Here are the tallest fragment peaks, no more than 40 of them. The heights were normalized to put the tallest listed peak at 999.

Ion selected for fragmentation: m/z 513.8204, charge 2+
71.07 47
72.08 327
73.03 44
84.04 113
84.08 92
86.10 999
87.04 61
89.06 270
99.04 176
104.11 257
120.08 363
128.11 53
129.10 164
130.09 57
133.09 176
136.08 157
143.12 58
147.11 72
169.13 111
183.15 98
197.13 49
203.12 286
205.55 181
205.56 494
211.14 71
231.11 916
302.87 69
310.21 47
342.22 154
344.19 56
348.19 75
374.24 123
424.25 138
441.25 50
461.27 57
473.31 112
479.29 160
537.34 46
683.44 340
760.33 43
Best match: [+26.0157]-FGLPIVNLK
Confidence: 85%
Close rivals: something else (15%)
Mods: an acetaldehyde adduct on the N-terminus
Theoretical neutral mass: 1025.6274 Da
Error: -1.1 ppm
From protein: Collagen alpha-1(XV) chain (Col15a1, O35206)
Protein positions: 1250-1258
Organism: Mus musculus
Neutral mass: 1025.626 Da
Order not shown by the fragments: F1-G2, N7-L8
Labelled peaks:
- Imm-V, 72.08
- Imm-K-NH3, 84.08
- Imm-L/I, 86.10
- Imm-F, 120.08
- y1-H2O, 129.10
- y1-NH3, 130.09
- y1, 147.11
- LP-CO internal, 183.15
- a2, 203.12
- LP internal, 211.14
- b2, 231.11
- PIV internal, 310.21
- y6^2, 342.22
- b3, 344.19
- y3, 374.24
- PIVN internal, 424.25
- b4, 441.25
- y4, 473.31
- PIVNL internal, 537.34
- y6, 683.44

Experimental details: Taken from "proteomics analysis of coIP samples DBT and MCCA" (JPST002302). Species sampled: Mus musculus. Experimental condition: genotype: wild type; treatment: anti-MCCA antibody pull-down. Cleavage enzyme: trypsin. Fragmentation by HCD; spectra measured on Q Exactive.